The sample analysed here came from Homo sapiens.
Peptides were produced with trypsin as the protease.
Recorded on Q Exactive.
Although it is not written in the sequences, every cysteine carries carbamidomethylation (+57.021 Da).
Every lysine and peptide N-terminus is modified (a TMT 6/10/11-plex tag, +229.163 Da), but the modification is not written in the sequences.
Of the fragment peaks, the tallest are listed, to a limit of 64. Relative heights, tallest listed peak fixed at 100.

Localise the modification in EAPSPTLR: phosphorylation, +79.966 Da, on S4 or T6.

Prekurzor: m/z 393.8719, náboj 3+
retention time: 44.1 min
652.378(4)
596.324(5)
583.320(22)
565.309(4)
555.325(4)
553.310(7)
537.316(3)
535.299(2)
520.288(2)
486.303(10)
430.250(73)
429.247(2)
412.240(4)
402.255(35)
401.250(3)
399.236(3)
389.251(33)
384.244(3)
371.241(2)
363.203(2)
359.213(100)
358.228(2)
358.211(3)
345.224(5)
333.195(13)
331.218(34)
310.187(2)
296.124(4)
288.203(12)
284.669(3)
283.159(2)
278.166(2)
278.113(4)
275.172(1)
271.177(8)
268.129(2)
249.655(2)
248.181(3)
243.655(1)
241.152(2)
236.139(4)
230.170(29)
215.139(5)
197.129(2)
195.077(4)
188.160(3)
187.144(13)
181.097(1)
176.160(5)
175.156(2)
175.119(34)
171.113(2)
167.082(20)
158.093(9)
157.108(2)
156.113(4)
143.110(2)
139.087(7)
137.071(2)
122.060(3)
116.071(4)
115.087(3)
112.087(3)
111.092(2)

It is on S4, making the peptide EAPS[Phospho]PTLR. With the modification on S4 there is a fit to y4^2+ at 243.655, y3 at 389.251 and y4 at 486.303; with it on T6 there is not.

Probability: 0.99
Peak assignments:
112.087 imm(R-17)
157.108 y1-18
158.093 y1-17
175.119 y1
187.144 TL-28 internal
197.129 TL-18 internal
215.139 TL internal
230.170 cleaved tag
243.655 y4^2+
271.177 y2-17
278.166 y5-98^2+
288.203 y2
331.218 a1
359.213 b1
371.241 y3-18
389.251 y3
402.255 a2
412.240 b2-18
430.250 b2
486.303 y4
555.325 y5-98
596.324 b4-98
652.378 y6-98